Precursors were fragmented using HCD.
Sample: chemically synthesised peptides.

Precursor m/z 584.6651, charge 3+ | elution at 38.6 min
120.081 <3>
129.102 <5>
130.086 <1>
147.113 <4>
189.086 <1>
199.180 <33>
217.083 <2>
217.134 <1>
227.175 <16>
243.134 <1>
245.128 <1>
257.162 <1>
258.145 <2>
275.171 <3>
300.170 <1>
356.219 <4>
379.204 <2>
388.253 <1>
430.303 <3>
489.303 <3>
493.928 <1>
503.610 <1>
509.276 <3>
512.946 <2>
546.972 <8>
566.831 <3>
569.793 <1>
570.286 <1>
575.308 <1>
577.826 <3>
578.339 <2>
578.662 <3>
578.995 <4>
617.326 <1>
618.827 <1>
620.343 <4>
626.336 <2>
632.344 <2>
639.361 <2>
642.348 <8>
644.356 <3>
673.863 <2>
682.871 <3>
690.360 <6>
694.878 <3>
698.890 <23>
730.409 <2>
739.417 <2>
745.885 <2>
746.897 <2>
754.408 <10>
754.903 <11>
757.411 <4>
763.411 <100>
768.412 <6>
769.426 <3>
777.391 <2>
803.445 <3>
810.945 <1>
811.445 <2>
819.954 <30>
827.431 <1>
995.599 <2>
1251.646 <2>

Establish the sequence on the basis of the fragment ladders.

At charge 3+, a precursor m/z of 584.6651 gives a neutral mass of 1750.973 Da.

y series | from C-terminus | start H2O + H+ (19.018):
y1 147.113: +128.095 = K
y2 275.171: +128.058 = Q
y3 388.253: +113.082 = L/I
y4 489.303: +101.050 = T
y5 620.343: +131.040 = M
y6 757.411: +137.068 = H
Intact peptide (MH+) less the final y ion: 994.57 = a gap of unknown composition

From a start of one proton (1.007), the b ions read from the N-terminal end:
b2 227.175: +226.168 = a mass that would fit L/I + L/I
b3 356.219: +129.044 = E
b 995.599: +639.380 = a gap of unknown composition

Reading, N- to C-terminus: [gap 226.168]E[gap 639.380]HMTLQK (unresolved stretches are given as masses). L is written for L/I.

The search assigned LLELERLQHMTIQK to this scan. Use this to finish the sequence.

LL weighs 226.168, for the gap of 226.168.
LERLQ weighs 639.370, for the gap of 639.380.
The whole peptide comes to 1750.976 Da, against 1750.973 measured.

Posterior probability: 99%
Annotated peaks: 129.102 y(1)-H2O; 130.086 y(1)-NH3; 147.113 y(1); 199.180 a(2); 227.175 b(2); 243.134 internal-LE; 257.162 y(2)-H2O; 258.145 y(2)-NH3; 275.171 y(2); 356.219 b(3); 379.204 y(6)^2+; 388.253 y(3); 489.303 y(4); 509.276 y(12)^3+; 546.972 y(13)^3+; 566.831 b(9)^2+; 577.826 y(9)^2+; 578.662 prec-H2O^3+; 578.995 prec-NH3^3+; 620.343 y(5); 632.344 b(10)^2+; 642.348 y(10)^2+; 673.863 b(11)-H2O^2+; 682.871 b(11)^2+; 698.890 y(11)^2+; 730.409 b(12)-H2O^2+; 739.417 b(12)^2+; 754.408 y(12)-H2O^2+; 754.903 y(12)-NH3^2+; 757.411 y(6); 763.411 y(12)^2+; 803.445 b(13)^2+; 810.945 y(13)-H2O^2+; 811.445 y(13)-NH3^2+; 819.954 y(13)^2+; 995.599 b(8)